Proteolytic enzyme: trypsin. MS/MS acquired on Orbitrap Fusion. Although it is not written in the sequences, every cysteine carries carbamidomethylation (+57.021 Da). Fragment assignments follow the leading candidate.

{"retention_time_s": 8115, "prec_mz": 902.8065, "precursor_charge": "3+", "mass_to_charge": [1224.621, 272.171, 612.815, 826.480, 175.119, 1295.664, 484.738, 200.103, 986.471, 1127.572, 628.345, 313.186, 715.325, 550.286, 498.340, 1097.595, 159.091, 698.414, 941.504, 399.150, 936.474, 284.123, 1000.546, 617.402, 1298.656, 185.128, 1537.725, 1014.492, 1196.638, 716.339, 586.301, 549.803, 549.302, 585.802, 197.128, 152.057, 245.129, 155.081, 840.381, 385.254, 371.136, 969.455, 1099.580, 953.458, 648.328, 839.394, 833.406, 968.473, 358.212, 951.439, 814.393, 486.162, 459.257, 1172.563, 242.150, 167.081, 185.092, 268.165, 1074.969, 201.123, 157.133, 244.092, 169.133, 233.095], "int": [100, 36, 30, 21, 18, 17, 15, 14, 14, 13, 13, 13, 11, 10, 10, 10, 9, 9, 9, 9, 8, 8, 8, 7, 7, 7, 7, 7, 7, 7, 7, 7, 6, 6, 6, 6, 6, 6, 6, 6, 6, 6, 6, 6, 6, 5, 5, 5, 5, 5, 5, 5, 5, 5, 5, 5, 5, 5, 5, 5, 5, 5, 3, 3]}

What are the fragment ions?
mz,ion
175.119,y1 +R
272.171,y2 +P
385.254,y3 +I
498.340,y4 +L
698.414,y6 +AE
826.480,y8 +GA
941.504,y9 +D
1127.572,y11 +GE
1224.621,y12 +P
612.815,y12++
1295.664,y13 +A
648.328,y13++
201.123,b2 +LS
715.325,b7
814.393,b8 +V
986.471,b10 +TA
1298.656,b13 +IAQ
968.473,b10-H2O
969.455,b10-NH3
155.081,int(PG)
157.133,int(AI-CO)
185.128,int(AI)
200.103,int(AQ)
242.150,int(QL)
244.092,int(DGA)
284.123,int(PGE)
313.186,int(NVV)
399.150,int(PGED)

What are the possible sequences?
1) LSDADNVVTAIAQLAPGEDGAAELIPR (very high)

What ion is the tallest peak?
Identity of m/z 1224.621: y12 - the last 12 residues (PGEDGAAELIPR), charge 1+.

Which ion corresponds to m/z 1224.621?
m/z: 1224.621 | Ion: y12 | Description: the last 12 residues (PGEDGAAELIPR), charge 1+

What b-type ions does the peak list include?
b2, b7, b8, b10 and b13.

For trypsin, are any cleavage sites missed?
Missed cleavages: none.